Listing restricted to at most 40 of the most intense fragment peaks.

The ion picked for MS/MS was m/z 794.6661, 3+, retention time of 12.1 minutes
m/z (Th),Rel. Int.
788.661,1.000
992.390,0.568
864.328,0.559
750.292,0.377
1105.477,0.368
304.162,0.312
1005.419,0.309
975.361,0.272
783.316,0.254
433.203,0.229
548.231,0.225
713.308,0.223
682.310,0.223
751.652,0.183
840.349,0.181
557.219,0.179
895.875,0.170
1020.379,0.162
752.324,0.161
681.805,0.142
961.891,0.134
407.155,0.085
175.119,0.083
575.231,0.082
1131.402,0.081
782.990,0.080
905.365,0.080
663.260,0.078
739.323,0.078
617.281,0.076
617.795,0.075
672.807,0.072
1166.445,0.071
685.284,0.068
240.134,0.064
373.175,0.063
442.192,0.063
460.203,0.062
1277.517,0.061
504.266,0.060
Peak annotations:
y1	175.119
y2	304.162
b3	373.175
y3	433.203
b4-18	442.192
b4	460.203
y4	548.231
b5-18	557.219
b5	575.231
y10^2	617.281
y5	663.260
y11-18^2	672.807
y11^2	681.805
y11^2 iso1	682.310
b6-18	685.284
y18^3	713.308
y12^2	739.323
y6	750.292
y19^3	751.652
prec-18^3	788.661
y14^2	840.349
y7	864.328
y15-17^2	895.875
b8	905.365
y16^2	961.891
y8-17	975.361
y8	992.390
y17^2	1005.419
b9	1020.379
y9	1105.477
b10-18	1131.402
b11	1277.517
Interpretation: EDKSDQSDDEKIQNSDDEER (0.99)
Modifications: none
Formula: C91H144N28O47
Calculated monoisotopic mass: 2380.9739 Da
Mass error: +1.1 ppm
Protein match: RNA polymerase-associated protein LEO1 (LEO1, Q8WVC0)
Protein's organism: Homo sapiens

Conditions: Sample origin: Homo sapiens. Recorded for this sample: strain: LoVo. The digesting enzyme was trypsin. Precursor fragmentation: HCD.